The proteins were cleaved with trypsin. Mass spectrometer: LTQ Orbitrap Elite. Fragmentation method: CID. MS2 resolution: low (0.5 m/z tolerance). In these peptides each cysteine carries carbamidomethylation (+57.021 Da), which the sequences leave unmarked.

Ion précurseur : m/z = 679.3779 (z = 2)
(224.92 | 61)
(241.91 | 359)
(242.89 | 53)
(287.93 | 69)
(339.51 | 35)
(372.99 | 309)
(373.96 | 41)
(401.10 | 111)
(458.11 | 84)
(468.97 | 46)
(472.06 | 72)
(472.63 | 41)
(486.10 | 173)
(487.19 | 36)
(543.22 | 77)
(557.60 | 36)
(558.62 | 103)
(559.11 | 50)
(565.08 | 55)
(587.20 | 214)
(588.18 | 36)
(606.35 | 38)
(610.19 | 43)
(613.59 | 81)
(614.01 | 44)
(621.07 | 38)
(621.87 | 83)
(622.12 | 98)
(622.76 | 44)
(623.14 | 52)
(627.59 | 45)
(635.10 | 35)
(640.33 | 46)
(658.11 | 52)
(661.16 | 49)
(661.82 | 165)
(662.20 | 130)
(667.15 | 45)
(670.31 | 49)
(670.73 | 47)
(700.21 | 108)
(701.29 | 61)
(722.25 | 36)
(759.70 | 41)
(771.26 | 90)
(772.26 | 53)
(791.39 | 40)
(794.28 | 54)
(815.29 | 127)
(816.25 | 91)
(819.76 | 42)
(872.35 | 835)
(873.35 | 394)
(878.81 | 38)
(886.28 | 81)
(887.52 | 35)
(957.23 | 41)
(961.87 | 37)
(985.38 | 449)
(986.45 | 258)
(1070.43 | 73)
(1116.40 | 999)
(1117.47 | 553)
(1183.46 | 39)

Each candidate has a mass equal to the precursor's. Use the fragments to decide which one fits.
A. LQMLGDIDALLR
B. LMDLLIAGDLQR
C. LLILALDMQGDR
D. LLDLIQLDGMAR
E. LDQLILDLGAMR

LQMLGDIDALLR, listed as A.

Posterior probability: 99%
Fragment ions:
224.92: b2-NH3
241.91: b2
287.93: y2
372.99: b3
373.96: b3 M+1
401.10: y3
458.11: a4
472.06: y4
486.10: b4
487.19: b4 M+1
543.22: b5
558.62: y10^2+
587.20: y5
588.18: y5 M+1
613.59: y11-H2O^2+
658.11: b6
670.31: precursor-H2O^2+
700.21: y6
701.29: y6 M+1
771.26: b7
772.26: b7 M+1
815.29: y7
872.35: y8
873.35: y8 M+1
886.28: b8
957.23: b9
985.38: y9
986.45: y9 M+1
1070.43: b10
1116.40: y10
1117.47: y10 M+1
1183.46: b11